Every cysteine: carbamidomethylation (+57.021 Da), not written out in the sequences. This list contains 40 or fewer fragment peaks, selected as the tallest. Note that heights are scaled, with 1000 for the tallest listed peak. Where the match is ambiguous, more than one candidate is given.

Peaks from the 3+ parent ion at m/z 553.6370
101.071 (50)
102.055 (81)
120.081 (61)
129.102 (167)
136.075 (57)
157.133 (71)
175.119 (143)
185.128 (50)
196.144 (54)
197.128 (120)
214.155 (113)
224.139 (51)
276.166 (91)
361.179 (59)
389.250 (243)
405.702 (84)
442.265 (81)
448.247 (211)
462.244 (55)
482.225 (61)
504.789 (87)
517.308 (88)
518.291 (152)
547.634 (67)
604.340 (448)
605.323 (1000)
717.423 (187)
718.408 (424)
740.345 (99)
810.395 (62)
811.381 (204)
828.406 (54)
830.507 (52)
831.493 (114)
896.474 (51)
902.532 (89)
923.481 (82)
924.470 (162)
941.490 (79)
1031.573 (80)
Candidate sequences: {"QLEEKEALISQ[Deamidated]LTR": "confident, 98%"}
Mods: deamidation on Q11
Theoretical neutral mass: 1657.8887 Da
Mass error: +0.3 ppm
Order taken from the database: Q1-K5
Peak annotations:
- 175.119: y1
- 276.166: y2
- 389.250: y3
- 518.291: y4
- 605.323: y5
- 718.408: y6
- 831.493: y7
- 902.532: y8
- 1031.573: y9
- 828.406: b7
- 941.490: b8
- 224.139: b2-H2O
- 482.225: b4-H2O
- 740.345: b6-NH3
- 810.395: b7-H2O
- 811.381: b7-NH3
- 405.702: b7-H2O^2
- 923.481: b8-H2O
- 924.470: b8-NH3
- 462.244: b8-H2O^2
- 101.071: a1
- 214.155: a2
- 547.634: precursor-H2O^3
- 157.133: AL-CO internal
- 185.128: AL internal
- 442.265: KEAL internal
- 102.055: immonium E

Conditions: Species of origin: Homo sapiens. Sample details: material: right atrium biopsy; clinical group: mitral valve regurgitation; fraction: 1. Proteins were proteolysed with trypsin. Acquisition details: instrument Q Exactive, fragmentation HCD.